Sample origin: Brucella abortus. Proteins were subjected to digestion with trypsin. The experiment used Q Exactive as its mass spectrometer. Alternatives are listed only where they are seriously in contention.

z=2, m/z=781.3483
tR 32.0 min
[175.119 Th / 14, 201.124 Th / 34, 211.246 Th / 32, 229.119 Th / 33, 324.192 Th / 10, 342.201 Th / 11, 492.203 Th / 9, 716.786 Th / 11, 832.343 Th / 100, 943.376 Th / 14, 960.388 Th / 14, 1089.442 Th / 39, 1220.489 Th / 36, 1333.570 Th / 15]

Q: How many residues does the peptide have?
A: The peptide is 13 residues long.

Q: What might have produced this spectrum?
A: EVLMEQPQDDSDR
Estimated confidence: 99%

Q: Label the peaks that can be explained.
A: 175.12: y1 +R, 492.20: y4 +DSD, 832.34: y7 +PQD, 960.39: y8 +Q, 1089.44: y9 +E, 1220.49: y10 +M, 1333.57: y11 +L, 229.12: b2 +EV, 342.20: b3 +L, 943.38: y8-NH3, 324.19: b3-H2O, 201.12: a2

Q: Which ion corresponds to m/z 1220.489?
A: The peak at m/z 1220.489 comes from y10, that is, the last 10 residues (MEQPQDDSDR), charge 1+.

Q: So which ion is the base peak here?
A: The ion y7 gives the peak at m/z 832.343; it corresponds to the last 7 residues (PQDDSDR), charge 1+.

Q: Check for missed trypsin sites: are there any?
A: No missed cleavages.